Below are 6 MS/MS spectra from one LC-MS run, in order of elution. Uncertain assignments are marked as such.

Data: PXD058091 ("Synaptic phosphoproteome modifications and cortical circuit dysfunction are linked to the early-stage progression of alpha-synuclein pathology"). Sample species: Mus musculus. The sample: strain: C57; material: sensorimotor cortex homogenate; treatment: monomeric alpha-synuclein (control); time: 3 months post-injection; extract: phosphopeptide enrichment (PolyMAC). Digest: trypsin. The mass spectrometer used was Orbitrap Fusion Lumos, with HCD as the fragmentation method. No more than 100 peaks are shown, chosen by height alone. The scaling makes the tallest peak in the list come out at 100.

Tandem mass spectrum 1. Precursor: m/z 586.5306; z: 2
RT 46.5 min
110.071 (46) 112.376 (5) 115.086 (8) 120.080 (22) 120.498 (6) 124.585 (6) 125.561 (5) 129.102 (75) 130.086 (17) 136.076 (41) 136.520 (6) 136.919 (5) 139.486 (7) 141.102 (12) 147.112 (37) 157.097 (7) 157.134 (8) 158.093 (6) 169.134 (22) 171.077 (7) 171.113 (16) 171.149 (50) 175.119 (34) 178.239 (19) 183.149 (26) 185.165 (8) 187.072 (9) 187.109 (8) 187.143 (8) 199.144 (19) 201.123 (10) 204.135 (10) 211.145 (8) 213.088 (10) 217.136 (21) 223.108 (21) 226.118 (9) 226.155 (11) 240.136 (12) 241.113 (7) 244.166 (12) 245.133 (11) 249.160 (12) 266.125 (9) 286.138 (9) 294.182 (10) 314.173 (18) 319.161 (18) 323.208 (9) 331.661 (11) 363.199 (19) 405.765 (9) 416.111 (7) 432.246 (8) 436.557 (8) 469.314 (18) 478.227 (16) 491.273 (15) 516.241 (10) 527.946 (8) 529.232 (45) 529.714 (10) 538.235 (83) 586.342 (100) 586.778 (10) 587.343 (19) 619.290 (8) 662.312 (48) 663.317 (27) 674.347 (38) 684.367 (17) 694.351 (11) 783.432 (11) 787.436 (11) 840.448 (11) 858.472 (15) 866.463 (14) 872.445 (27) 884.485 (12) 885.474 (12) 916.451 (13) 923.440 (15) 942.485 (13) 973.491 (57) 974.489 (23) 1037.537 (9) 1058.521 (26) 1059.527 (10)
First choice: no confident match
Several fragments fit a peptide of similar m/z: IGRIEDVTPIPSDSTR [z=3] - b2 171.113, y1 175.119, y3 363.199, y4 478.227, y6 662.312, b6 684.367, b7 783.432, y8 872.445, b8 884.485, y9 973.491

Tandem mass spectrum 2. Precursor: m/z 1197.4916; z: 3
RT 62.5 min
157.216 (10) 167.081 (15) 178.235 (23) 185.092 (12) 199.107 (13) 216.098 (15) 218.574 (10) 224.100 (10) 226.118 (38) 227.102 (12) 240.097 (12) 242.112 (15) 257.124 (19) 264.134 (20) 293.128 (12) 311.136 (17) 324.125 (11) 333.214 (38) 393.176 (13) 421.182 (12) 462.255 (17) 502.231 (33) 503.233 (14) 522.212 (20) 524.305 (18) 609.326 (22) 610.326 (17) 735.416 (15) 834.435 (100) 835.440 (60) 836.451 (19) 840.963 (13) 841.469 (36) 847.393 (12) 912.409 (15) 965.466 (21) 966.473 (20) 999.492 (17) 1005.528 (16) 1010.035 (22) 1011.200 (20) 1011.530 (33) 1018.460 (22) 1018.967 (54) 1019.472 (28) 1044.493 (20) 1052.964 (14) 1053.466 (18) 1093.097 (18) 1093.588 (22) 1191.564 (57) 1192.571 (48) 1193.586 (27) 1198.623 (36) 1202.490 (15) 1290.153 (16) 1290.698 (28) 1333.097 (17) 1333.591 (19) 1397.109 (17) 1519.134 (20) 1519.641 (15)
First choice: GPSSQEDESGGLEDS(+79.97)PDRGAC(+57.02)STPEMPQFESVK
Certainty: 0.80
Runners-up: none of these (confidence 0.20)
Labelled peaks:
224.100,b3-18
242.112,b3
311.136,b4-18
333.214,y3
462.255,y4
502.231,internal-PQFE
503.233,internal-PQFE 13C
609.326,y5
610.326,y5 13C
834.435,y7
835.440,y7 13C
912.409,y16^2+
965.466,y8
966.473,y8 13C
1018.460,y18^2+
1052.964,y19-98^2+
1053.466,y19-98^2+ 13C
1191.564,y10
1192.571,y10 13C

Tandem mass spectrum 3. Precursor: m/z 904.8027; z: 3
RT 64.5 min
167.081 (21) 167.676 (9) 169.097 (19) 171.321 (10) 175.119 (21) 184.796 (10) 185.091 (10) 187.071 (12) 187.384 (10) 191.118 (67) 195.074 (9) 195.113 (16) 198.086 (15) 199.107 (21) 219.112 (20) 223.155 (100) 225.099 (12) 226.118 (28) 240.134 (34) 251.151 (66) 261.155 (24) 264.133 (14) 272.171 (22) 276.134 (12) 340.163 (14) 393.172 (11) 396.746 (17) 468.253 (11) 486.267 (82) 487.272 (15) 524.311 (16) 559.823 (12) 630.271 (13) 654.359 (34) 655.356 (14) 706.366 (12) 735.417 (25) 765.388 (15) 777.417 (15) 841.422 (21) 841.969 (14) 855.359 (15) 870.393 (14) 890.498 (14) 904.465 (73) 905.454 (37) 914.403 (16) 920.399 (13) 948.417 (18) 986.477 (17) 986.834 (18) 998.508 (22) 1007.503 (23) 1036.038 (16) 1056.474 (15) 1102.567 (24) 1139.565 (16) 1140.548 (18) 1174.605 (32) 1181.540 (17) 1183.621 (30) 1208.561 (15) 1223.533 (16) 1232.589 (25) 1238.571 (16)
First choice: unassigned

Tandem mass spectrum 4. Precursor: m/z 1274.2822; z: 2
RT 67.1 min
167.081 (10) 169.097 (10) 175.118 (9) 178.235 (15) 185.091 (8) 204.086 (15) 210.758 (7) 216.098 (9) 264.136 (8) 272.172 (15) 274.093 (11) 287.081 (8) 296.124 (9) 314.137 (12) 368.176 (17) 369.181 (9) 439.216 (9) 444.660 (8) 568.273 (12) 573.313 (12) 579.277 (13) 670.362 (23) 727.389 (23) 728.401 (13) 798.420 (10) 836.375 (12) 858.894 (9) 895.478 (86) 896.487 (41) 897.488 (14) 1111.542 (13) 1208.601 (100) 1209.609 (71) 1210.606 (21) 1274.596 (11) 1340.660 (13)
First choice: unknown

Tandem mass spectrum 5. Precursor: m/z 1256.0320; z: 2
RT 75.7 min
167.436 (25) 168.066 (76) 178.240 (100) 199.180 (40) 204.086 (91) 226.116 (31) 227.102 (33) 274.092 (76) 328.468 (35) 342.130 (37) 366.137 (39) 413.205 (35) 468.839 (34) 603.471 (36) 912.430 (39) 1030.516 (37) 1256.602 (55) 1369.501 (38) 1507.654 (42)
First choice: unknown

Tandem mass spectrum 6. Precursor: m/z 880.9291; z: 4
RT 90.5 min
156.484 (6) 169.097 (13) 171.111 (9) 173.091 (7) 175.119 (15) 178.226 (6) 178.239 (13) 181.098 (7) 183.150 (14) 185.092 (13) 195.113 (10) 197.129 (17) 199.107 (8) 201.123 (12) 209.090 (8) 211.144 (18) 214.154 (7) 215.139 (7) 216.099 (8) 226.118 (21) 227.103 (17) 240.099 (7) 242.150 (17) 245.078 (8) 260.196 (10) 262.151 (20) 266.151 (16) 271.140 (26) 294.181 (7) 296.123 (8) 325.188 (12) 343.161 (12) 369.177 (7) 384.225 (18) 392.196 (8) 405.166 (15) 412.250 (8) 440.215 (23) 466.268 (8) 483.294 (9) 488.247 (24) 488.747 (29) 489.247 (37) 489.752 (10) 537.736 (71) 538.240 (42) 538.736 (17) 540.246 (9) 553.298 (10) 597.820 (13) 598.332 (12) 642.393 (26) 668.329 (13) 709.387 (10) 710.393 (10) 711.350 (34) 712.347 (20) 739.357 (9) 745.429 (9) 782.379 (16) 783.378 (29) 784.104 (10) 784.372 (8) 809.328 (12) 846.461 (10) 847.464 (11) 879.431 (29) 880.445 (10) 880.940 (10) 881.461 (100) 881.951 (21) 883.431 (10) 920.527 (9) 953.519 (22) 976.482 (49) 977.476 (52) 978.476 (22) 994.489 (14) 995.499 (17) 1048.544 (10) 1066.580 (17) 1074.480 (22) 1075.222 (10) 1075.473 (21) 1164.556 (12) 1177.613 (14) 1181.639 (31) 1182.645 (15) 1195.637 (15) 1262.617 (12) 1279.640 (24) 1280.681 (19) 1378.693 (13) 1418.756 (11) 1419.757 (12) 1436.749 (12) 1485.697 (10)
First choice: QLGLAKDPLEEIQPLNDLDESQPPAPGS(+79.97)PESR
Certainty: 0.90
Runners-up: n/a
Labelled peaks:
175.119,y1
214.154,a2
226.118,internal-APG
242.150,b2
262.151,y2
266.151,internal-PPA
325.188,internal-PLN
343.161,internal-LND
405.166,y7^2+
412.250,b4
440.215,y9-98^2+
466.268,b5-17
483.294,b5
488.247,y4
488.747,y10-98^2+
537.736,y10^2+
538.240,y10^2+ 13C
538.736,y10^2+ 13C2
553.298,internal-PLNDL
597.820,b11^2+
668.329,internal-PLNDLD
709.387,b7-17
711.350,y7-98
712.347,y7-98 13C
782.379,y8-98
809.328,y7
976.482,y10-98
994.489,y19-98^2+
1074.480,y10
1177.613,b11-17
1418.756,b13-17
1419.757,b13-17 13C